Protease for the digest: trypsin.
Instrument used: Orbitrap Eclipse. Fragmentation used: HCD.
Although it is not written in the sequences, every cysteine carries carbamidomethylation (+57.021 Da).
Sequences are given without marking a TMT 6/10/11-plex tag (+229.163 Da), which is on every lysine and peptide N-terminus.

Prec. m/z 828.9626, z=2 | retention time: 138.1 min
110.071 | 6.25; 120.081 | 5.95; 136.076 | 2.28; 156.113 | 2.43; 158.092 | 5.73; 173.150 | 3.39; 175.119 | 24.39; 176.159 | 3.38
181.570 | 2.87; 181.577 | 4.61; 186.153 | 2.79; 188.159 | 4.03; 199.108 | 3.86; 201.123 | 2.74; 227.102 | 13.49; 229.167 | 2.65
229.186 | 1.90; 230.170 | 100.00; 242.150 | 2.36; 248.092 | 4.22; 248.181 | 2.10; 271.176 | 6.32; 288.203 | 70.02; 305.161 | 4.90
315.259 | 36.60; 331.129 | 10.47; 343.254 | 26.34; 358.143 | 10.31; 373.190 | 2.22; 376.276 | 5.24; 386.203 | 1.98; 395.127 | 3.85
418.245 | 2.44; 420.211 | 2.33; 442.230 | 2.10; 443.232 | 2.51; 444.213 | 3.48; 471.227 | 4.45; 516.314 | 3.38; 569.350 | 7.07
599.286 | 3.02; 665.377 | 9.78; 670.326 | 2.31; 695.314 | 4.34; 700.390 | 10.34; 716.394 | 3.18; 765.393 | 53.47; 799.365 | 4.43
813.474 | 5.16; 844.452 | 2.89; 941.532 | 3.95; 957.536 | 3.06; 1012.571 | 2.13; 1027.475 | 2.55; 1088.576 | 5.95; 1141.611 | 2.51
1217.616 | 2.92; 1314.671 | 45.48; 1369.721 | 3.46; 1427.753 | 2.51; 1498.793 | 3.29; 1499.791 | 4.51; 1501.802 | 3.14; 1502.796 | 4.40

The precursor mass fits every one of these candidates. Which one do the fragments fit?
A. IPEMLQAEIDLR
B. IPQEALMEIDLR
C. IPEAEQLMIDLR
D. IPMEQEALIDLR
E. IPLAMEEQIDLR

A - IPEMLQAEIDLR. Per candidate, the matched b and y ions number 17 for A, 9 for B, 10 for C, 10 for D and 8 for E.

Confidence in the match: near certain
What each peak is: 158.09 y1-NH3; 175.12 y1; 199.11 internal PE-CO; 227.10 internal PE; 230.17 whole tag; 242.15 internal LQ; 271.18 y2-NH3; 288.20 y2; 315.26 a1; 343.25 b1; 358.14 internal PEM; 373.19 internal MLQ; 386.20 y3-NH3; 442.23 internal LQAE; 471.23 internal PEML; 516.31 y4; 569.35 b3; 599.29 internal PEMLQ; 670.33 internal PEMLQA; 700.39 b4; 716.39 y6; 813.47 b5; 844.45 y7; 941.53 b6; 957.54 y8; 1012.57 b7; 1088.58 y9; 1141.61 b8; 1217.62 y10; 1314.67 y11; 1369.72 b10